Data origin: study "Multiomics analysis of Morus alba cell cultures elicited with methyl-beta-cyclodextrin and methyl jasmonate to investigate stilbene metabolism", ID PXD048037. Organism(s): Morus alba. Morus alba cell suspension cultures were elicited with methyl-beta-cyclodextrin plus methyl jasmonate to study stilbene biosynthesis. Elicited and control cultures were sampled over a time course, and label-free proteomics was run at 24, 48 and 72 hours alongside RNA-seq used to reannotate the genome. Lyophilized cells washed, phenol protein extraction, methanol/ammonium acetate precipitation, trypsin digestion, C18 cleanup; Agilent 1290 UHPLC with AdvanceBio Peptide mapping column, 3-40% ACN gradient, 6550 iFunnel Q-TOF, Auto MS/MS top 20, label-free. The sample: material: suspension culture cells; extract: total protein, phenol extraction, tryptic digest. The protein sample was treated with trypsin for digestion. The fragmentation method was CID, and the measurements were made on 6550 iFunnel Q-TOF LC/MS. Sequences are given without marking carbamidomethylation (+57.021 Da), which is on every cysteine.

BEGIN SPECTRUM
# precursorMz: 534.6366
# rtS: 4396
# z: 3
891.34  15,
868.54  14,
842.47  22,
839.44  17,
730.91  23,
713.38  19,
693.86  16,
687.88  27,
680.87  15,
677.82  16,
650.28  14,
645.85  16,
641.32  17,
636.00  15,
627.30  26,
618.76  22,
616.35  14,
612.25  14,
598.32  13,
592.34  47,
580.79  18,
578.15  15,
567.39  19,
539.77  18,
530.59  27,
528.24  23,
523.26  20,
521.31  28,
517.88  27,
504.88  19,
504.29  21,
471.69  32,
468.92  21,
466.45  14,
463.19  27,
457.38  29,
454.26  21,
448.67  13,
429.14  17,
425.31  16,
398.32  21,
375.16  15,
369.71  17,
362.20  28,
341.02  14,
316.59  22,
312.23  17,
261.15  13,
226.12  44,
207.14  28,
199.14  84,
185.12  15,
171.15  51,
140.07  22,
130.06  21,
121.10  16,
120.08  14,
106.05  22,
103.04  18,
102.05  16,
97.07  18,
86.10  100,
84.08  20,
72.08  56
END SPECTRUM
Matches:
* VVILGDGNAK(+43.01)AIFNK: very low
Labelled peaks:
72.08: immonium V
86.10: immonium L/I
120.08: immonium F
171.15: a2
199.14: b2
261.15: y2
312.23: b3
425.31: b4
504.29: y4-NH3
521.31: y4
580.79: y11-NH3²⁺
592.34: y5
645.85: y12²⁺
693.86: y13-NH3²⁺